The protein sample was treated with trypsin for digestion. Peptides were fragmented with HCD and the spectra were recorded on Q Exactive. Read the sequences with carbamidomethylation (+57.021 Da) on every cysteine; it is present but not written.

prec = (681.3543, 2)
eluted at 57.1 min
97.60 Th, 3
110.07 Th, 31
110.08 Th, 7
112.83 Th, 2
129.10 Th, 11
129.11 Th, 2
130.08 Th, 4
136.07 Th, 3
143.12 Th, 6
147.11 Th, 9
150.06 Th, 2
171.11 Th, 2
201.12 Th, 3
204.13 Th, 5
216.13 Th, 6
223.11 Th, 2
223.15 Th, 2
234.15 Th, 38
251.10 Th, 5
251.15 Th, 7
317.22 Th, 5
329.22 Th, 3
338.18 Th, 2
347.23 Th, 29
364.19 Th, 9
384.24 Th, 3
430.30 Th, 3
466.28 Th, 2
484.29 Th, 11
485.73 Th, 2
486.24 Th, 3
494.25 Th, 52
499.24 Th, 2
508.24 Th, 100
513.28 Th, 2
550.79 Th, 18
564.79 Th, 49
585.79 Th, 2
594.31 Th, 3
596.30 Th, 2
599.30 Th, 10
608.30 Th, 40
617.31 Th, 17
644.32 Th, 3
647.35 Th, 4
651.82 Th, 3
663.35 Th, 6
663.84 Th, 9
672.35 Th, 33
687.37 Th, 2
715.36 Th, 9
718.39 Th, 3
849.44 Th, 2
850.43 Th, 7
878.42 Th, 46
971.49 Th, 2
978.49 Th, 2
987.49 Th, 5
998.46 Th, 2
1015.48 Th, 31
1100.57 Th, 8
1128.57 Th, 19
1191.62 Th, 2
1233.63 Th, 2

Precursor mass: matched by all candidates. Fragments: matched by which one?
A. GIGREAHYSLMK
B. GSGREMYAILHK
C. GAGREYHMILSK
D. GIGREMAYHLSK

Option: D; peptide: GIGREMAYHLSK.

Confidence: high, 99%
Fragment annotation: y(2) +SK at 234.15 | y(3) +L at 347.23 | y(4) +H at 484.29 | y(5) +Y at 647.35 | y(6) +A at 718.39 | y(7) +M at 849.44 | y(10)^2 +GRE at 596.30 | b(4) at 384.24 | b(5) +E at 513.28 | b(6) +M at 644.32 | b(7) +A at 715.36 | b(8) +Y at 878.42 | b(9) +H at 1015.48 | b(9)^2 at 508.24 | b(10) +L at 1128.57 | b(10)^2 at 564.79 | b(11)^2 +S at 608.30 | y(2)-18 at 216.13 | y(3)-18 at 329.22 | y(4)-18 at 466.28 | b(9)-17 at 998.46 | b(9)-18^2 at 499.24 | b(11)-18^2 at 599.30 | a(7) at 687.37 | a(8) at 850.43 | a(9) at 987.49 | a(10) at 1100.57 | precursor-18^2 at 672.35 | int. LS at 201.12 | int. HL-28 at 223.15 | int. HL at 251.15 | imm(H) at 110.07 | imm(Y) at 136.07